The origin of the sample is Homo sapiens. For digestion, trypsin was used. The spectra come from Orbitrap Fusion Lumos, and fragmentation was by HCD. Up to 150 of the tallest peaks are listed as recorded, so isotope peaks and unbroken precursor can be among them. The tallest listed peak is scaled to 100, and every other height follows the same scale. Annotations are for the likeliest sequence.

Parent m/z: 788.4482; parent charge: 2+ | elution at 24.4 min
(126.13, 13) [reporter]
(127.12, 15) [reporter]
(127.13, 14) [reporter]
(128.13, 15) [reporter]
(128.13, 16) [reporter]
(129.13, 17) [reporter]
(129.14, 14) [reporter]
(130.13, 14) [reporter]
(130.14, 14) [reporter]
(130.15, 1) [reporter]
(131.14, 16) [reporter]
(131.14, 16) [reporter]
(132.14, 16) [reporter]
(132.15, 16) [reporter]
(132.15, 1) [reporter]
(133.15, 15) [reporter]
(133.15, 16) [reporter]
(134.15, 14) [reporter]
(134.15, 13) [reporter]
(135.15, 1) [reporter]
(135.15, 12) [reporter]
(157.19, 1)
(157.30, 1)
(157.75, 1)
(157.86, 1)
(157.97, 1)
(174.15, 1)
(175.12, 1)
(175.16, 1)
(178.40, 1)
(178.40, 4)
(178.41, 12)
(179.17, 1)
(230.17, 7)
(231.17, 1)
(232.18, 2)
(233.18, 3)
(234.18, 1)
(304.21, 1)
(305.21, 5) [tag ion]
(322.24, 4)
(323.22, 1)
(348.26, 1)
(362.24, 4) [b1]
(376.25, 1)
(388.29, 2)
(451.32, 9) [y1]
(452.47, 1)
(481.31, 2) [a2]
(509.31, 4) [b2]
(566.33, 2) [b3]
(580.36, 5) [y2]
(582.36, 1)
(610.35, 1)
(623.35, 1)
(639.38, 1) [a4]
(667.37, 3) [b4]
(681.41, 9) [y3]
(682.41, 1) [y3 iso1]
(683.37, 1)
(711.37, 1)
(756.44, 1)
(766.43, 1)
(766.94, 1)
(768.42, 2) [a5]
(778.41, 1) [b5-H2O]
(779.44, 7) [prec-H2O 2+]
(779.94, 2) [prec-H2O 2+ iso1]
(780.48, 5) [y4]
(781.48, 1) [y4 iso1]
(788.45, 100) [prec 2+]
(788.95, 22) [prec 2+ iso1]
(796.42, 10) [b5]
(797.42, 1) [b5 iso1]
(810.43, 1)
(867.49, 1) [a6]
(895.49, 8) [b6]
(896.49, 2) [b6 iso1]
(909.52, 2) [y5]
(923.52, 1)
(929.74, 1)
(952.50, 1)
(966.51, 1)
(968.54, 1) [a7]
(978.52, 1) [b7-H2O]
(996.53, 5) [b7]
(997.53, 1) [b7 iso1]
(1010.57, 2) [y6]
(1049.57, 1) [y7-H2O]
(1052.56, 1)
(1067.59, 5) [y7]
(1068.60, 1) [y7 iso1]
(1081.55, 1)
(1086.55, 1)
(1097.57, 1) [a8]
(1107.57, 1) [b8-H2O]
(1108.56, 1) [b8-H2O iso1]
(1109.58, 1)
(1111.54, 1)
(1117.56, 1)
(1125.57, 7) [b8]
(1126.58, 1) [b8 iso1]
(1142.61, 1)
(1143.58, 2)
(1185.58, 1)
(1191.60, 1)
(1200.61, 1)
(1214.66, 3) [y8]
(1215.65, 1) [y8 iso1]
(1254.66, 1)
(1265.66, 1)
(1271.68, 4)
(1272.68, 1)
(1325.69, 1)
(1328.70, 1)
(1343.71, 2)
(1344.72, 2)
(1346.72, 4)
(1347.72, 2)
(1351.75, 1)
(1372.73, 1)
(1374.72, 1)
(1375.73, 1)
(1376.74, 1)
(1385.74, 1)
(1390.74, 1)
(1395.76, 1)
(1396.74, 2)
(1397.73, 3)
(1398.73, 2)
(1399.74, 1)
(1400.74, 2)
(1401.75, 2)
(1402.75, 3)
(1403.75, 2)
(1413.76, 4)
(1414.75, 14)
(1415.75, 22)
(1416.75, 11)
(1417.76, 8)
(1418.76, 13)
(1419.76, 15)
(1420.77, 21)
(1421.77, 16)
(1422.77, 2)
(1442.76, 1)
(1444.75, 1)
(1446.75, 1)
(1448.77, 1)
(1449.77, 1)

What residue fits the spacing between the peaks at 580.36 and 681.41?
The separation is 101.05, consistent with threonine (T) at residue mass 101.05.

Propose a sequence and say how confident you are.
[TMTpro]-GFGTEVTEK[TMTpro] (prob. 99%)

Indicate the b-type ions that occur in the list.
b1, b2, b3, b4, b5, b6, b7 and b8.

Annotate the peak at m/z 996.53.
At m/z 996.53 the ion is b7, which denotes the first 7 residues (GFGTEVT), charge 1+.